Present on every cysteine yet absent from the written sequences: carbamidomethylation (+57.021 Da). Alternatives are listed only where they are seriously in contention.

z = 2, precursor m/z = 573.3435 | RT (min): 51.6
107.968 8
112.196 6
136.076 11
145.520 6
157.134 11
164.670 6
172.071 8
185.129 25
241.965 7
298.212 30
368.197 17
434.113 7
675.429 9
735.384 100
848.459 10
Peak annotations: -
Proposed sequence: no reliable match
Observed mass: 1144.672 Da

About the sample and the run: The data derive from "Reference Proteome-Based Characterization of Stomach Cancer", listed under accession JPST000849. Biological source: Homo sapiens. Recorded for this sample: strain: MKN-45; material: cells; health: stomach cancer; fraction: fraction 7. Cleaved with trypsin. The spectra come from Q Exactive, and fragmentation was by HCD.